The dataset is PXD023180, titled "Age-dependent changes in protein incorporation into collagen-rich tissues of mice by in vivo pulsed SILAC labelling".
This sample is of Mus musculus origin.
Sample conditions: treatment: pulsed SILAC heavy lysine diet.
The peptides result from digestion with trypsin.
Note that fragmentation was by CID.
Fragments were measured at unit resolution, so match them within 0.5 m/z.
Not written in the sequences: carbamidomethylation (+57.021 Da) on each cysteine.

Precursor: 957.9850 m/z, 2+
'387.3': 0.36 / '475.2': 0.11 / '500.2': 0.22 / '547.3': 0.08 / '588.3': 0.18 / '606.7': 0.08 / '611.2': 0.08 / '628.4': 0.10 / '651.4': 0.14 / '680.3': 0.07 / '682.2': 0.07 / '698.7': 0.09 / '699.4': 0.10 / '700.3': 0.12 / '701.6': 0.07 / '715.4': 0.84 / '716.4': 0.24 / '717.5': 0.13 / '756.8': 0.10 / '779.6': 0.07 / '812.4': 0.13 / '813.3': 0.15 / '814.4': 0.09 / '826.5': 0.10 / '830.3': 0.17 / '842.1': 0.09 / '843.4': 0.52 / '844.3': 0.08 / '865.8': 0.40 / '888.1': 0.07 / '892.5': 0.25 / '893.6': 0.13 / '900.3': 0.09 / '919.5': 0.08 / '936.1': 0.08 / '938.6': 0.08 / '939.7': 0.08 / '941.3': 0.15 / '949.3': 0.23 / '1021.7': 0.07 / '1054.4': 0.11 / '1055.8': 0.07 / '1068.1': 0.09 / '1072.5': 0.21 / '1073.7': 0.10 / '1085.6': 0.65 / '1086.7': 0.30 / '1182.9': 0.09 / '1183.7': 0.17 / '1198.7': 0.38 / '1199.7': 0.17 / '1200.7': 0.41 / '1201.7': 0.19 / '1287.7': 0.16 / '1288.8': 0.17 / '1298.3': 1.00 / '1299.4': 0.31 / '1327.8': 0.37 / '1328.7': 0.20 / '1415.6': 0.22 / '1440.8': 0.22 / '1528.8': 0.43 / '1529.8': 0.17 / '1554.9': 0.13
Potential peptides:
1. TMQNLEIELQSQLSM(ox)K(+6)	confident
Modified residues: oxidation on M15 and a heavy SILAC label on K16 | Formula: C73[13C]6H137N21O29S2 | Precursor mass error: +1.1 ppm | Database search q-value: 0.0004 | Neutral mass: 1913.955 Da | Order taken from the database: T1-M2, E8-L9, S14-K16
Peak annotations:
* 387.3 = y3+
* 475.2 = b4+
* 500.2 = y4+
* 588.3 = b5+
* 628.4 = y5+
* 699.4 = b6-H2O+
* 700.3 = b6-NH3+
* 715.4 = y6+
* 716.4 = y6+ isotope
* 812.4 = b7-H2O+
* 826.5 = y7-NH3+
* 830.3 = b7+
* 842.1 = y14++
* 843.4 = y7+
* 844.3 = y7+ isotope
* 938.6 = y8-H2O+
* 949.3 = p-H2O++
* 1072.5 = b9+
* 1073.7 = b9+ isotope
* 1085.6 = y9+
* 1086.7 = y9+ isotope
* 1183.7 = b10-NH3+
* 1198.7 = y10+
* 1199.7 = y10+ isotope
* 1200.7 = b10+
* 1201.7 = b10+ isotope
* 1287.7 = b11+
* 1327.8 = y11+
* 1328.7 = y11+ isotope
* 1415.6 = b12+
* 1440.8 = y12+
* 1528.8 = b13+
* 1529.8 = b13+ isotope
* 1554.9 = y13+